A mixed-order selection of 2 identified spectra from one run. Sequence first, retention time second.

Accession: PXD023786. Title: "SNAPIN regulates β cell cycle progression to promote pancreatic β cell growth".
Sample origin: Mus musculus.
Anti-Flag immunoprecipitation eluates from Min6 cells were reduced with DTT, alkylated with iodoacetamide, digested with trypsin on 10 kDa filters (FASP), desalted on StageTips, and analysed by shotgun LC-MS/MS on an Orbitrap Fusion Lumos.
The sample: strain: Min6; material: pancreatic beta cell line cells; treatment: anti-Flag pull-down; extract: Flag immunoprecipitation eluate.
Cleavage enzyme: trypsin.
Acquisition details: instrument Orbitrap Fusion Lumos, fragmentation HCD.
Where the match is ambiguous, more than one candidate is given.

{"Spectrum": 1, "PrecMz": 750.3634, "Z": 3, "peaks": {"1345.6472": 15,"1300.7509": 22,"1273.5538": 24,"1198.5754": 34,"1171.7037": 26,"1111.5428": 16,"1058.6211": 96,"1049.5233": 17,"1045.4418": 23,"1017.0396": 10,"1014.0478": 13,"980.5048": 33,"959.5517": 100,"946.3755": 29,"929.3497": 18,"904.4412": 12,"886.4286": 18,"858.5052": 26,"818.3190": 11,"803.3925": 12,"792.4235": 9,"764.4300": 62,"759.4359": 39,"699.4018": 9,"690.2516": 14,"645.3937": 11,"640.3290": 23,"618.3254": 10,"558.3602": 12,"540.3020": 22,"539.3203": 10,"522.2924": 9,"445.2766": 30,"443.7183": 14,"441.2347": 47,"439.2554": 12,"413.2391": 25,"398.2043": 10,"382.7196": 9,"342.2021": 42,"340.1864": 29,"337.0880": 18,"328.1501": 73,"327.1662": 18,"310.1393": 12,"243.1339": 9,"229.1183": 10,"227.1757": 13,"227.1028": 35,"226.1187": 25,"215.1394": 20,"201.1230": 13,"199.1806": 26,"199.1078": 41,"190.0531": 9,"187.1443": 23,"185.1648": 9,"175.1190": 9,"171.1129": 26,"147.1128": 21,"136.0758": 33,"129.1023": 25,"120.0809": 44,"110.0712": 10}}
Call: PQTALEYTFSMSEPQTYKK 0.99
Assignments:
F immonium	120.0809
y1-H2O	129.1023
Y immonium	136.0758
y1	147.1128
b2	226.1187
b3-NH3	310.1393
b3	327.1662
y6++	382.7196
b4	398.2043
y4-NH3	522.2924
y4	539.3203
int PQTYK	618.3254
b6	640.3290
y6	764.4300
b7	803.3925
b8-H2O	886.4286
b8	904.4412
y8	980.5048
y9	1111.5428
y10	1198.5754
y11	1345.6472
RT: 78.7 min

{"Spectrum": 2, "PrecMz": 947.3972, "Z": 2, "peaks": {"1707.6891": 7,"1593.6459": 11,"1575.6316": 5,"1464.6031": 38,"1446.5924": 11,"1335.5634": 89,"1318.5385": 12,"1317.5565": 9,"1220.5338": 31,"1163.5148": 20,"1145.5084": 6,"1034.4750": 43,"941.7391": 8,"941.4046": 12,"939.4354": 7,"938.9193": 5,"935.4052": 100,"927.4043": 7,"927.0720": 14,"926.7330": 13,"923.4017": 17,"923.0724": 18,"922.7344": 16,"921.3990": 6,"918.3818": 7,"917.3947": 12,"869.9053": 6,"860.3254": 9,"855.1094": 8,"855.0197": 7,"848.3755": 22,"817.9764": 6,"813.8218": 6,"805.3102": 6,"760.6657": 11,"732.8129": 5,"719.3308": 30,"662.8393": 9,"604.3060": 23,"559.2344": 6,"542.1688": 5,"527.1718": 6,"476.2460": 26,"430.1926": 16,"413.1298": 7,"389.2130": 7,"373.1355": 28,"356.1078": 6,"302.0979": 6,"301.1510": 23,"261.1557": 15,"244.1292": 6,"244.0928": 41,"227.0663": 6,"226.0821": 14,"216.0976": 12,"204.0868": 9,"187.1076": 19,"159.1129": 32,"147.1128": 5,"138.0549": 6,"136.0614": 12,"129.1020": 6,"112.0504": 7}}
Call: SVNEEN(deam)GEVSEDQSQNK 0.99
Assignments:
y1-H2O	129.1020
y1	147.1128
a2	159.1129
b2	187.1076
int QS	216.0976
int NE-H2O	226.0821
int NE	244.0928
y2-NH3	244.1292
y2	261.1557
b3	301.1510
int EN(deam)G	302.0979
int NEE	373.1355
y3	389.2130
b4	430.1926
y4	476.2460
b5	559.2344
y5	604.3060
y6	719.3308
y13++	732.8129
y7	848.3755
b8	860.3254
y8-H2O	917.3947
y8-NH3	918.3818
y8	935.4052
y9	1034.4750
y10-H2O	1145.5084
y10	1163.5148
y11	1220.5338
y12-H2O	1317.5565
y12-NH3	1318.5385
y12	1335.5634
y13-H2O	1446.5924
y13	1464.6031
y14-H2O	1575.6316
y14	1593.6459
y15	1707.6891
RT: 17.5 min